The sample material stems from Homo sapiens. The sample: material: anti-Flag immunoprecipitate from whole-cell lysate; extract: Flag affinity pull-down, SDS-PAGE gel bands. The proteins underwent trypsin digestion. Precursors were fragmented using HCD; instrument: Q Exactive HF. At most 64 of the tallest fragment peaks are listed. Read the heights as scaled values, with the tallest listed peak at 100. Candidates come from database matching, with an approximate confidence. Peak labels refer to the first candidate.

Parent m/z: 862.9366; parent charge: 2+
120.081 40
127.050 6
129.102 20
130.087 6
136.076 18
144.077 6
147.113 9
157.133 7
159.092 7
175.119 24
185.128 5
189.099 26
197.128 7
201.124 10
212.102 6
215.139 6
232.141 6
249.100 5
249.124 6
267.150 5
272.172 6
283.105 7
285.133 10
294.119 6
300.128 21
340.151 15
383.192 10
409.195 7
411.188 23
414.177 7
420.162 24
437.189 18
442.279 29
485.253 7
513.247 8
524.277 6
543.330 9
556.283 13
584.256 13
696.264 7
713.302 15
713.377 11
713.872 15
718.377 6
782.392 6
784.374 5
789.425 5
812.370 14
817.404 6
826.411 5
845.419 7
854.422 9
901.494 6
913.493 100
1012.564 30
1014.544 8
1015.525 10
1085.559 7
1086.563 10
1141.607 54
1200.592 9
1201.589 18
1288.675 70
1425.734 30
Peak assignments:
- 913.493: y7
- 1288.675: y10
- 1141.607: y9
- 120.081: imm. F
- 1012.564: y8
- 1425.734: y11
- 420.162: b3-NH3
- 175.119: y1
- 300.128: b2
- 437.189: b3
- 136.076: imm. Y
- 713.872: y11++ isotope
- 713.302: b5
- 812.370: b6
- 584.256: b4
- 556.283: y4
- 713.377: y11++
- 285.133: int. HF
- 854.422: precursor-NH3++
- 513.247: int. HFEV
- 414.177: int. HFE
- 485.253: y3
- 409.195: a3
- 157.133: int. IA-CO
- 197.128: int. VP
- 283.105: b2-NH3
- 144.077: a1
- 185.128: int. IA
- 784.374: a6
Suggested sequence: [Carbamidomethyl]-NQHFEVPFIAFYR [65%] / other [35%]
Neutral mass: 1723.859 Da